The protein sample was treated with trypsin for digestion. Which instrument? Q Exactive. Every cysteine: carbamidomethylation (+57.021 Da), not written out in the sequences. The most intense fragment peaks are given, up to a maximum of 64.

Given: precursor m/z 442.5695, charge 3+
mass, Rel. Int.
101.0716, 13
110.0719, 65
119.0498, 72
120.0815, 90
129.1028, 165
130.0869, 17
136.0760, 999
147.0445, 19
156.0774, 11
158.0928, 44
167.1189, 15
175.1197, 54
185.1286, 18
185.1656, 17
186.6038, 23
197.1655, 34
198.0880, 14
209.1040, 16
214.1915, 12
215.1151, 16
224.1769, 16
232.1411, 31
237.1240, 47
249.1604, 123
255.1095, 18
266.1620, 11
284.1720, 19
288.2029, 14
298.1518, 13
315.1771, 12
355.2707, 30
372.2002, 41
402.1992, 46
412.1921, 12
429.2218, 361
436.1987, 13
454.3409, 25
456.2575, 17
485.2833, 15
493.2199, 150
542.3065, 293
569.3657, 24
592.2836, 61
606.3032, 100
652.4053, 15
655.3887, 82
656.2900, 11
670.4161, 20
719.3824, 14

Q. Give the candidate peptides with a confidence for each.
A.
1) KIIVDTYGGM[+15.9949]GR (prob. 99%)

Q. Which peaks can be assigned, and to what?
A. 136.0760: imm. Y, 158.0928: y1-17, 175.1197: y1, 214.1915: a2, 215.1151: y2-17, 224.1769: b2-18, 232.1411: y2, 315.1771: y3-64, 355.2707: b3, 372.2002: y4-64, 429.2218: y5-64, 436.1987: y4, 454.3409: b4, 493.2199: y5, 569.3657: b5, 592.2836: y6-64, 652.4053: b6-18, 656.2900: y6, 670.4161: b6

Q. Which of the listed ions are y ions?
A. y1, y2, y4, y5 and y6.